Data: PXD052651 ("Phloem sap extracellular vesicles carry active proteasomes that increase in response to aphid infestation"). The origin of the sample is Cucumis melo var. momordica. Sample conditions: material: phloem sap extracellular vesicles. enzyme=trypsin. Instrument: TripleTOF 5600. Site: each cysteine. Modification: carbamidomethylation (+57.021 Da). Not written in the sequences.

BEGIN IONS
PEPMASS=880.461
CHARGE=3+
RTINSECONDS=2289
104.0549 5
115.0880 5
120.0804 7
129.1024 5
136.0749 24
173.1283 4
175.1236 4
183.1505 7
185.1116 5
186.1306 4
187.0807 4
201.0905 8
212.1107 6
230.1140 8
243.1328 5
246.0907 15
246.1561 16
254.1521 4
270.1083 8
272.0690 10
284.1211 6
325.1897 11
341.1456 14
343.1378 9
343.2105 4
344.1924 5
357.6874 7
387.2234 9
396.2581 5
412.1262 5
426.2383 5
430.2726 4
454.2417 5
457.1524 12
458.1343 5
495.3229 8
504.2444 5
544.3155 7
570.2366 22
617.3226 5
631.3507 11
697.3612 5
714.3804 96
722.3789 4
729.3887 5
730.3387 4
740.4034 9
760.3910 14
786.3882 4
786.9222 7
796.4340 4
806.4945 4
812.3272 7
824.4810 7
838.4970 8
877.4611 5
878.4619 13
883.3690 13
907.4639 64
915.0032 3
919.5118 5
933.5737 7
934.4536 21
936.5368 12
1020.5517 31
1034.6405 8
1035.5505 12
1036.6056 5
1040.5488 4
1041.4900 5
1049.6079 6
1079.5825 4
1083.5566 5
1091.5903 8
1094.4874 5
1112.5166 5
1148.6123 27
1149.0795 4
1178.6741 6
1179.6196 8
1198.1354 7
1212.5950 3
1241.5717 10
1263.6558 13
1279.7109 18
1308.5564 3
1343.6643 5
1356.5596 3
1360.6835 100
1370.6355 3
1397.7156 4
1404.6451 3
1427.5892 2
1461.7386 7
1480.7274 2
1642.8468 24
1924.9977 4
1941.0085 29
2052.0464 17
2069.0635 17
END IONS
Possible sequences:
  MNPIGKVPVLETPDGAIFESNAIAR | 0.99
Formula: C117H191N31O36S
Share of listed intensity explained: 42%
Backbone bonds with an ion: 17 of 24
From protein: Elongation factor 1-gamma-like (E5676_scaffold18G001000, A0A5A7UZA7)
Neutral mass: 2638.361 Da
Ion assignments:
1360.6835  y13
907.4639  y8
1020.5517  y9
1148.6123  y11
1279.7109  b12
246.1561  y2
246.0907  b2
760.3910  y7
341.1456  internal PDGA
1263.6558  y12
936.5368  b9
631.3507  y6
325.1897  internal NPI
343.1378  b3
740.4034  b7
270.1083  internal PDG
1091.5903  y10
544.3155  y5
1461.7386  y14
120.0804  imm(F)
1178.6741  b11
1049.6079  b10
1343.6643  y13-17
396.2581  internal PIGK
454.2417  y8^2+
104.0549  imm(M)
919.5118  b9-17
430.2726  y4
722.3789  y14-18^2+